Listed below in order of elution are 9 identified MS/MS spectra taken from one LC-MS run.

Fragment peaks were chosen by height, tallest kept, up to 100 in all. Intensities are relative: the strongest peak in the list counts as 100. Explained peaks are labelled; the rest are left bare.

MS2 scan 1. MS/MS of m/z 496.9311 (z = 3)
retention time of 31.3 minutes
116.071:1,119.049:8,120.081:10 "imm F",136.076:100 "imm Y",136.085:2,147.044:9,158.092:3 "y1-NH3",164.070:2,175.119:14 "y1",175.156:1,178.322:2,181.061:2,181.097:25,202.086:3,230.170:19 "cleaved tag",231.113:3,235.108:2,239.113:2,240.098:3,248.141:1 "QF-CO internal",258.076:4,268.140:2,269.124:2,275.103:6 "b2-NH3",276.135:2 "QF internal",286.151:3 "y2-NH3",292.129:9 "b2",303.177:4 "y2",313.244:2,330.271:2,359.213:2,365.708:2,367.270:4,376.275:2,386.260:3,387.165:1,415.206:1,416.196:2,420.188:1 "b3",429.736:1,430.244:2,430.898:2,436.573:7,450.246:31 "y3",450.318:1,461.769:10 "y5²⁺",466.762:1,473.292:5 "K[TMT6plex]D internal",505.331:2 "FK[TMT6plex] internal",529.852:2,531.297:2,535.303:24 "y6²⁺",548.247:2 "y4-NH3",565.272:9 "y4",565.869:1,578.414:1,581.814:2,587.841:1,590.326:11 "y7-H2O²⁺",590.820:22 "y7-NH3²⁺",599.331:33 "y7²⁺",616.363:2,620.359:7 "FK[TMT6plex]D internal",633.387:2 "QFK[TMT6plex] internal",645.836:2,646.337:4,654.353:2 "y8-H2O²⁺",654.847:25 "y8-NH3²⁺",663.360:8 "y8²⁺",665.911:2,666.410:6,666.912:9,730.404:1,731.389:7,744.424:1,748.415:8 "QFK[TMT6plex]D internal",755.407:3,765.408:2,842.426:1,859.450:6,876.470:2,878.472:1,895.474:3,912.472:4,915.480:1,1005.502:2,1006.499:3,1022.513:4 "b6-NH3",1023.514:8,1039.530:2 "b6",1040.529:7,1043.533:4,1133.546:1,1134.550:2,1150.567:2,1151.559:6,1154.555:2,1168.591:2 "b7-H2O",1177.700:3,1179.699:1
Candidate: YQQFK[TMT6plex]DFQR
Conf.: secure
PTMs: a TMT 6/10/11-plex tag on K5 | Monoisotopic mass: 1487.7724 Da | Matched intensity: 64% | Bonds covered: 8 of 8 | Residues the ladder does not order: none

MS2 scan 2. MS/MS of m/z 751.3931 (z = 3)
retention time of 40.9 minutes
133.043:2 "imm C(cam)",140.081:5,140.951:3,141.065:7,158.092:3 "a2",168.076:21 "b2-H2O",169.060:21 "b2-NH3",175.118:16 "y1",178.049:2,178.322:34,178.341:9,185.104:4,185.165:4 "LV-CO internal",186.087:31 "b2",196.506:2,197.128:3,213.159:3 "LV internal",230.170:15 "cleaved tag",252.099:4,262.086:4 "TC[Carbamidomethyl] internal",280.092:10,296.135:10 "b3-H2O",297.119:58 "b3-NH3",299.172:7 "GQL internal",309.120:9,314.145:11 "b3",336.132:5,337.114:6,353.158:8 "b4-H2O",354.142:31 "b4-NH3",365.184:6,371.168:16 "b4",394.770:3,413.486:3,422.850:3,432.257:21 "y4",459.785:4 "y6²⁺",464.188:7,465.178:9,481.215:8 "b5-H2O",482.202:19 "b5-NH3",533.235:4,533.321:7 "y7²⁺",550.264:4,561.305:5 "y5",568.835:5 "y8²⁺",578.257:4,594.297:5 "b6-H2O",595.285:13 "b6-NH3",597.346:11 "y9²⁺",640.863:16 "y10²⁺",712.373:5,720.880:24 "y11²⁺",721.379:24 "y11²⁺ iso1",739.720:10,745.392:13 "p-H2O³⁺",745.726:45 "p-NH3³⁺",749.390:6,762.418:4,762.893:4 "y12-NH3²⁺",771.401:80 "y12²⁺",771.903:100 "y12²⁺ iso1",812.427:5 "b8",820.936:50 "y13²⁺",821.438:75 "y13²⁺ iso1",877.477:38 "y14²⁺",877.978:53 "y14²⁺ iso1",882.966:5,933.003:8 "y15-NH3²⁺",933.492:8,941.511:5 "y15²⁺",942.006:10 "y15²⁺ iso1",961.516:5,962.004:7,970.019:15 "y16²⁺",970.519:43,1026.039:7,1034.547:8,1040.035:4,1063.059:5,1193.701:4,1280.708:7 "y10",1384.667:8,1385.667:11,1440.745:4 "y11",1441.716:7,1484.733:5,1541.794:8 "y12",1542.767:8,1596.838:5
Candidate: QGQGQLVTC[Carbamidomethyl]SGAFK[TMT6plex]EGSLR
Conf.: secure
PTMs: carbamidomethylation on C9 and a TMT 6/10/11-plex tag on K14 | Monoisotopic mass: 2251.1582 Da | Matched intensity: 75% | Bonds covered: 15 of 18 | Protein's organism: Homo sapiens | Residues the ladder does not order: Q1-G2, G16-L18

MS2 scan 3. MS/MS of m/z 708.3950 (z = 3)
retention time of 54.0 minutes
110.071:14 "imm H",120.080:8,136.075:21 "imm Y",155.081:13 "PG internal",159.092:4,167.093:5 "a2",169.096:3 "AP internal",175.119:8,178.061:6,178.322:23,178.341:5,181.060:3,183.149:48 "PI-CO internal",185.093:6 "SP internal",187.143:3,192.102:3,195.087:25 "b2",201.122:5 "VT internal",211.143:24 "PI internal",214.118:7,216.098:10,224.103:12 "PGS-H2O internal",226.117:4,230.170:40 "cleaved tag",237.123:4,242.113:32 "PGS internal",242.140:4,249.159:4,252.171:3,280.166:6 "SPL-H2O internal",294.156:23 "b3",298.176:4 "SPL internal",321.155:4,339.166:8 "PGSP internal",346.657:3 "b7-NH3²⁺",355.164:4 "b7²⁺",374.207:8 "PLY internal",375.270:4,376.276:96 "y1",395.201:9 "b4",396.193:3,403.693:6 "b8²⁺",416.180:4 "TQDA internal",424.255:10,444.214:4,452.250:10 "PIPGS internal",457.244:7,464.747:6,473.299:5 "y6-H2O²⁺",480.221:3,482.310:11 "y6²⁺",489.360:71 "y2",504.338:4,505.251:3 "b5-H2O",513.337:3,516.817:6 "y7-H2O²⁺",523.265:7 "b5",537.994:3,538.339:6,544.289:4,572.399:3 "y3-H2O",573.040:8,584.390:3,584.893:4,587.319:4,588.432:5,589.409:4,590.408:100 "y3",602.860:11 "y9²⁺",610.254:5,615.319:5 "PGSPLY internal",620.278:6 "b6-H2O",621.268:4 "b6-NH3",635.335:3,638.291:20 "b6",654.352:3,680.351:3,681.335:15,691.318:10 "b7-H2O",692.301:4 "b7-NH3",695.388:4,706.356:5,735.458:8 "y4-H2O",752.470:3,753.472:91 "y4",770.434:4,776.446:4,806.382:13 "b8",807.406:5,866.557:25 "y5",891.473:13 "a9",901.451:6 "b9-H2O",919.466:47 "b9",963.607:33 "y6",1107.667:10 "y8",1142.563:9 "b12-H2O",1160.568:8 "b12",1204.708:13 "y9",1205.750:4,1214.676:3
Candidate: GHVTQDAPIPGSPLYTIK[TMT6plex]
Conf.: secure
PTMs: a TMT 6/10/11-plex tag on K18 | Monoisotopic mass: 2122.1625 Da | Matched intensity: 80% | Bonds covered: 15 of 17 | Protein's organism: Homo sapiens | Residues the ladder does not order: G1-H2, G11-S12

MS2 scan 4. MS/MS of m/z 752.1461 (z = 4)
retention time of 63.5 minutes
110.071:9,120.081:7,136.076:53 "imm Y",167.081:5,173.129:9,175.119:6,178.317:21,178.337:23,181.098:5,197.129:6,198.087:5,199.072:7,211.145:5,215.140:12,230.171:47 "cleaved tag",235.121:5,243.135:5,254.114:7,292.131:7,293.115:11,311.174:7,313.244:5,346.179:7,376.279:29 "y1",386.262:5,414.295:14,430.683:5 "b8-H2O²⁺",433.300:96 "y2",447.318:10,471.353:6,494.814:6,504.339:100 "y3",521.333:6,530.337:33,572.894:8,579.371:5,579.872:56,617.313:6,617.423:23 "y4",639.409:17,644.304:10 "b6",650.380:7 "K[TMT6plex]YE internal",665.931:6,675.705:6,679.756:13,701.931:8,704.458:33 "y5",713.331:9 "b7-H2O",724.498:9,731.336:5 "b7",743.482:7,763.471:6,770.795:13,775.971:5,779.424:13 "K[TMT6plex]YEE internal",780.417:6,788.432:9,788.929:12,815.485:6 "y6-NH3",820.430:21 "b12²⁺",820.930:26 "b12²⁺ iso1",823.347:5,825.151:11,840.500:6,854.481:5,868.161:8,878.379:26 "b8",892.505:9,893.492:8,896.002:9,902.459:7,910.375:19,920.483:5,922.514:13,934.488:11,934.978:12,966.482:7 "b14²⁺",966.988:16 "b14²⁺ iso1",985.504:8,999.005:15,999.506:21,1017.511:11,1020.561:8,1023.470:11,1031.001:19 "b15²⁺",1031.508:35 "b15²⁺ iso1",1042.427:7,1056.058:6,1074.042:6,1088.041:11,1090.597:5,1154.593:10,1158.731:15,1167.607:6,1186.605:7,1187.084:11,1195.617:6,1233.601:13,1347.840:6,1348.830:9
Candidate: SRAEAESM[Oxidation]YQIK[TMT6plex]YEELQSLAGK[TMT6plex]
Conf.: secure
PTMs: oxidation on M8, a TMT 6/10/11-plex tag on K12 and a TMT 6/10/11-plex tag on K22 | Monoisotopic mass: 3004.5581 Da | Matched intensity: 44% | Bonds covered: 11 of 21 | Protein's organism: Homo sapiens | Residues the ladder does not order: S1-E6, Y9-K12, Y13-E14, L16-Q17

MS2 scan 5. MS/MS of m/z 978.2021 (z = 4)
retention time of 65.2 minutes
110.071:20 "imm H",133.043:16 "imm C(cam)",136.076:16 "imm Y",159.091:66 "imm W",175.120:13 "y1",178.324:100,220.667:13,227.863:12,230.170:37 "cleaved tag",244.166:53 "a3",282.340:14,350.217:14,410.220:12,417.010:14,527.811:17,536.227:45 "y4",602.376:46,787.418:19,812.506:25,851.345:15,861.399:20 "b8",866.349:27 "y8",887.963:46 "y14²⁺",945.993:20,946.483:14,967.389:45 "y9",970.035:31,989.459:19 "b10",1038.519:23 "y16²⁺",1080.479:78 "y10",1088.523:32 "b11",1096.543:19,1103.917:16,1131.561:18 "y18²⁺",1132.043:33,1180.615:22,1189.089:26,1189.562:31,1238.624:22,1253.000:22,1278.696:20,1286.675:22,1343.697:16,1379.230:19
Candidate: LGTYMGHTGAVWC[Carbamidomethyl]VDADWDTK[TMT6plex]HVLTGSADNSC[Carbamidomethyl]R
Conf.: probable
PTMs: carbamidomethylation on C13, a TMT 6/10/11-plex tag on K21 and carbamidomethylation on C32 | Monoisotopic mass: 3908.7872 Da | Matched intensity: 48% | Bonds covered: 11 of 32 | Protein's organism: Homo sapiens | Residues the ladder does not order: L1-T8, G9-A10, W12-D15, A16-D17, W18-D19, T20-V23, G26-D29, N30-C32

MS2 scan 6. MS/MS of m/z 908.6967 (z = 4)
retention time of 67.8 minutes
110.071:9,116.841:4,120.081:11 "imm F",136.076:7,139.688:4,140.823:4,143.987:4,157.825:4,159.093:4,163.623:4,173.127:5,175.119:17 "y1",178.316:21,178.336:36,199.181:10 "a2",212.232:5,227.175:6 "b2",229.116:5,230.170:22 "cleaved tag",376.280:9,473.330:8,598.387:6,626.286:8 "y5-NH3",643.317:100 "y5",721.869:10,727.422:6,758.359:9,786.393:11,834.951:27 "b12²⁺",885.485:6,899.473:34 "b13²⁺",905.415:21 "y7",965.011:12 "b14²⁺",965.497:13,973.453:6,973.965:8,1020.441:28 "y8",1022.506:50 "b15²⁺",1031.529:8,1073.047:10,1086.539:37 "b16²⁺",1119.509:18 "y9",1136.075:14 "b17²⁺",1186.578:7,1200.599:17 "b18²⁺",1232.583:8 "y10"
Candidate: LLPERK[TMT6plex]EVEETDEMDQVELVDFDPNQER
Conf.: probable
PTMs: a TMT 6/10/11-plex tag on K6 | Monoisotopic mass: 3630.7562 Da | Matched intensity: 66% | Bonds covered: 13 of 27 | Protein's organism: Homo sapiens | Residues the ladder does not order: P3-D12, F22-D23, P24-E27

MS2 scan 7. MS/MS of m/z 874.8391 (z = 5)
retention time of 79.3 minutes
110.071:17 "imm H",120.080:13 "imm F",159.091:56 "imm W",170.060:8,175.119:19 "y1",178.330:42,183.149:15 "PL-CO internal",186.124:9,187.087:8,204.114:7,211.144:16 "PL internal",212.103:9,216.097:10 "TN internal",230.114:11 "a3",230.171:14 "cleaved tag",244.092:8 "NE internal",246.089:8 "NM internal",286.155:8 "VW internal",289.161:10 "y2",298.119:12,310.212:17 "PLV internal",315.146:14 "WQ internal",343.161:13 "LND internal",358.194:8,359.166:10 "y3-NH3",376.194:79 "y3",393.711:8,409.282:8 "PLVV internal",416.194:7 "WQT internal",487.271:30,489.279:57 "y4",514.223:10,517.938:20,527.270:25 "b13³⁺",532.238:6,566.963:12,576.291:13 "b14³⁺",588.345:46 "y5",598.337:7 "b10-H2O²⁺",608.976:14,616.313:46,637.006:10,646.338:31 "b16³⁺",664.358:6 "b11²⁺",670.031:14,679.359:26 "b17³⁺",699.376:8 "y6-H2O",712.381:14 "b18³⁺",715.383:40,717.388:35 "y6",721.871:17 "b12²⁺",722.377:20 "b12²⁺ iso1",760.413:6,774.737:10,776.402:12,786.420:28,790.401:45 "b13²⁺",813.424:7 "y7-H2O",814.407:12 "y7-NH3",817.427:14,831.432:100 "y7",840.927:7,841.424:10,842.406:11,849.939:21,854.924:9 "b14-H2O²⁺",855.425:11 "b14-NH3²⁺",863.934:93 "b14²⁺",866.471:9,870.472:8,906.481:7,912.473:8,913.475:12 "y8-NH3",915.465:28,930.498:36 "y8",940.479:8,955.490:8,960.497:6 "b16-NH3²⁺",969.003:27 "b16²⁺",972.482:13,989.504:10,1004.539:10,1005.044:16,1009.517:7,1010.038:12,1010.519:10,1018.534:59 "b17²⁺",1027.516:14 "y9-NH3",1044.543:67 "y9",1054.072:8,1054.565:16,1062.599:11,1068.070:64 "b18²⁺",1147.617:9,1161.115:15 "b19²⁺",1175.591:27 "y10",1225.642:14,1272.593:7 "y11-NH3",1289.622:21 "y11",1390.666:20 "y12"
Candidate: AADEVAEGK[TMT6plex]LNDHFPLVVWQTGSGTQTNMNVNEVISNR
Conf.: secure
PTMs: a TMT 6/10/11-plex tag on K9 | Monoisotopic mass: 4369.1600 Da | Matched intensity: 67% | Bonds covered: 20 of 37 | Protein's organism: Homo sapiens | Residues the ladder does not order: A1-N11, P15-L16, Q20-Q26

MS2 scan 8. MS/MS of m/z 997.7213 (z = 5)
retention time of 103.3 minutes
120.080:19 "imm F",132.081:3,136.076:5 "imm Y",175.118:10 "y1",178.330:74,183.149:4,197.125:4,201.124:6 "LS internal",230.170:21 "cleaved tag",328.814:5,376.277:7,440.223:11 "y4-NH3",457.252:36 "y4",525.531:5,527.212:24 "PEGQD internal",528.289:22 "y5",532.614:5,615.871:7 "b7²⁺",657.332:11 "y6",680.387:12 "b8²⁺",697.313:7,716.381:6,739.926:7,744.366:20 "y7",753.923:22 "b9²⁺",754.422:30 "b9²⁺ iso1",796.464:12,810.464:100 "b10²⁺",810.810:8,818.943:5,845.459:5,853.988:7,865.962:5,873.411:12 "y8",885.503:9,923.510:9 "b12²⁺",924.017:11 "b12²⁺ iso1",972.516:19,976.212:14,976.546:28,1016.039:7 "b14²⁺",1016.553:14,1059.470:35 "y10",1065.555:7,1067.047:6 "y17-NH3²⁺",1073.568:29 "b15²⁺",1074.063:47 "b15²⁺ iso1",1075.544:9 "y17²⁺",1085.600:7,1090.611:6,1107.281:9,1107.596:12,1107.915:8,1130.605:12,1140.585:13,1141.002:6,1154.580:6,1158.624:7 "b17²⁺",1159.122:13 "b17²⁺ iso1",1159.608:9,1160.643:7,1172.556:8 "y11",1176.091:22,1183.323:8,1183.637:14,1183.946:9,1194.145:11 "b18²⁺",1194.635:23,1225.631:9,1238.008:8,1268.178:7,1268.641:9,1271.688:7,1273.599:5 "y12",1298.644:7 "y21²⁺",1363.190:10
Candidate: [TMT6plex]-EAGLSWK[TMT6plex]EFLPEGQDIGAFVAEQK[TMT6plex]VEYTLGEESEAPGQR isolated at M+2
Conf.: probable
PTMs: a TMT 6/10/11-plex tag on the N-terminus, a TMT 6/10/11-plex tag on K7 and a TMT 6/10/11-plex tag on K24 | Monoisotopic mass: 4981.5594 Da | Matched intensity: 54% | Bonds covered: 19 of 38 | Protein's organism: Homo sapiens | Residues the ladder does not order: E1-K7, P11-E12, G13-Q14, I16-G17, F19-E22, Q23-Y27, G30-E31, P36-Q38

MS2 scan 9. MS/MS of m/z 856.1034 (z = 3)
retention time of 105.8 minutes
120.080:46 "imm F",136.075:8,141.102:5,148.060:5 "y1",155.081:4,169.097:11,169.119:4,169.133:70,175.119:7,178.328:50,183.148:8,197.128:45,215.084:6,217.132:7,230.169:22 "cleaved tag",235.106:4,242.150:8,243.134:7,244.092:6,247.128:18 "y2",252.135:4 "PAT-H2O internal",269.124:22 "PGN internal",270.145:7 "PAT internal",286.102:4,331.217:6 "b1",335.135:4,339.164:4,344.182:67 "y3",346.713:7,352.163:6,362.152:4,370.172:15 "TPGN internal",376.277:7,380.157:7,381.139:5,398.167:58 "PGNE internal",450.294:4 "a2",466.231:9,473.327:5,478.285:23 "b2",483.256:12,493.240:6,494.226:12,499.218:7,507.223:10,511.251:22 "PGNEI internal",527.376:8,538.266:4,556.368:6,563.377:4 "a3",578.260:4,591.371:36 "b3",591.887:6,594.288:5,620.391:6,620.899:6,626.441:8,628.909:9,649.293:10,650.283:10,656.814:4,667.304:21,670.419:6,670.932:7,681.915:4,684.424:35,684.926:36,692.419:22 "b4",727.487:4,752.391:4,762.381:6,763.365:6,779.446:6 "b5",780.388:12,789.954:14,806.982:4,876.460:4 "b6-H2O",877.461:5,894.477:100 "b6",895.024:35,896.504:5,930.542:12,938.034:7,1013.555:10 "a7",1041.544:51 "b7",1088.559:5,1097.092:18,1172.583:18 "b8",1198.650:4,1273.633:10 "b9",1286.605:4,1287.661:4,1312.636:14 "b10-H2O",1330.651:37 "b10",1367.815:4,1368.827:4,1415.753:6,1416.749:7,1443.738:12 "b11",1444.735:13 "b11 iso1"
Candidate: [TMT6plex]-TFITSDFMTGIPATPGNEIPVE
Conf.: secure
PTMs: a TMT 6/10/11-plex tag on the N-terminus | Monoisotopic mass: 2565.2875 Da | Matched intensity: 48% | Bonds covered: 14 of 21 | Protein's organism: Homo sapiens | Residues the ladder does not order: P12-I19

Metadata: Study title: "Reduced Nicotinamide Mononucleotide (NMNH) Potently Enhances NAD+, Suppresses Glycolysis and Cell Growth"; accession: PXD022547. Species sampled: Homo sapiens. Experimental condition: material: cultured cells. The peptides come from proteins digested with trypsin. Spectra were recorded on Orbitrap Fusion Lumos using HCD fragmentation.